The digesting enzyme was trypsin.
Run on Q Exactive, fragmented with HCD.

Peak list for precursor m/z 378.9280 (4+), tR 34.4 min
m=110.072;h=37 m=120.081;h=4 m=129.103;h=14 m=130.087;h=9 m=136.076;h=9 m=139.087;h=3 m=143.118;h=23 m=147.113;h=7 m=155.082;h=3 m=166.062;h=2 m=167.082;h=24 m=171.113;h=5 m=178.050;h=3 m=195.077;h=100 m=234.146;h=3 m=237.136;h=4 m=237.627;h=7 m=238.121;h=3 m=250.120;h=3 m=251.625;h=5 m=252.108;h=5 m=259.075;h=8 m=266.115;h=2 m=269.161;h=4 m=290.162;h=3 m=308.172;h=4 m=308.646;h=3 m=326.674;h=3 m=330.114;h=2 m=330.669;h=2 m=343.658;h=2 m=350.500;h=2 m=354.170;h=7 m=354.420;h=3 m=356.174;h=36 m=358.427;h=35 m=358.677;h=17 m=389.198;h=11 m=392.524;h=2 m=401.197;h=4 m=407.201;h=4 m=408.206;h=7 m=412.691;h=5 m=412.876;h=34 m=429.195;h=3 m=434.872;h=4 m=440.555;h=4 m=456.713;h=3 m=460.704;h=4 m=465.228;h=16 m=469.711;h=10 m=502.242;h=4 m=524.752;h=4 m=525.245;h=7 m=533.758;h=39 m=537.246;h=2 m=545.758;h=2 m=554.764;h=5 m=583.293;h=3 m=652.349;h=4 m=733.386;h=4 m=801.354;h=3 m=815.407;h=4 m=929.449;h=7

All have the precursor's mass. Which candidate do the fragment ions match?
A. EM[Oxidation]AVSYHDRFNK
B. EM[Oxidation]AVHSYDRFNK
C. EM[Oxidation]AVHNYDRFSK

EM[Oxidation]AVHNYDRFSK, listed as C. Count the b and y ions that match: 6 for A, 8 for B and 14 for C.

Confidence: confident, 99%
Labelled peaks: 533.758 = y8^2+, 110.072 = imm H, 356.174 = y8^3+, 412.876 = y10^3+, 143.118 = int(AV-CO), 465.228 = y7^2+, 129.103 = y1-H2O, 389.198 = y9^3+, 136.076 = imm Y, 130.087 = y1-NH3, 259.075 = b2-H2O, 408.206 = y6^2+, 929.449 = y7, 147.113 = y1, 525.245 = y8-NH3^2+, 252.108 = int(HN), 171.113 = int(AV), 308.172 = int(AVH), 815.407 = y6, 120.081 = imm F, 269.161 = y4^2+, 237.136 = int(VH), 652.349 = y5, 524.752 = y8-H2O^2+, 583.293 = y9^2+, 326.674 = y5^2+, 456.713 = y7-NH3^2+, 234.146 = y2, 330.114 = b3-H2O